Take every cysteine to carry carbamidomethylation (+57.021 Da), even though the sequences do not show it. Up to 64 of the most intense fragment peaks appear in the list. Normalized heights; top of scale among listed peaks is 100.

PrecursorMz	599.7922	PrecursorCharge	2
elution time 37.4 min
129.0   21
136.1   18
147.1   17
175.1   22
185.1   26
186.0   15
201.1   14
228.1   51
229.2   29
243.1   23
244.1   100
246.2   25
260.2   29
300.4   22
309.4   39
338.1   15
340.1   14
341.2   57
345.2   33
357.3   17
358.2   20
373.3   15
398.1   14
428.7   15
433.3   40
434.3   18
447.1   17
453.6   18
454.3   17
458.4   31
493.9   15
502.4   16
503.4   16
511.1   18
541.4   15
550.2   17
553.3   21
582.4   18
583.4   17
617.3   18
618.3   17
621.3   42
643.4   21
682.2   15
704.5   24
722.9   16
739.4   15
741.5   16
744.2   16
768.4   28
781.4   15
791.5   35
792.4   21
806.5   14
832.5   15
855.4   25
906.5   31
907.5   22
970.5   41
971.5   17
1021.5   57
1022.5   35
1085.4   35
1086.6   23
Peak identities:
175.1,y1+
246.2,y2+
345.2,y3+
458.4,y4+
621.3,y5+
768.4,y6+
855.4,y7+
970.5,y8+
1085.4,y9+
228.1,y2-H2O+
201.1,a2+
136.1,imm Y
971.5,y8+ isotope
1086.6,y9+ isotope
Interpretation: LDDSM[Oxidation]YLVAR
Confidence: confident, 99%
Formula: C51H83N13O18S
Precursor mass error: -0.1 ppm
Bonds covered: 9 of 9
Measured neutral mass: 1197.570 Da

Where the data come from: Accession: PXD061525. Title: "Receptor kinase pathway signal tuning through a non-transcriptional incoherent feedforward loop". This sample is of Arabidopsis thaliana origin. The study asks how CLE45 peptide signalling through the receptor kinase BAM3 regulates its downstream effector MAKR5 in Arabidopsis vascular development. MAKR5-GFP was immunoprecipitated from wild-type or bam3-2 backgrounds after mock or CLE45 treatment in three experiments (roots, seedlings, VISUAL-assay cotyledons). Interactors and MAKR5 phosphorylation were analysed by LC-MS/MS. Recorded for this sample: treatment: CLE45 peptide; material: roots; dose: 20 nM; time: 3 h treatment; extract: anti-GFP immunoprecipitate, gel lane 15-250 kDa. Digestion: trypsin. Spectra were acquired on Orbitrap Fusion. Low-resolution MS/MS; allow 0.5 m/z on fragment masses.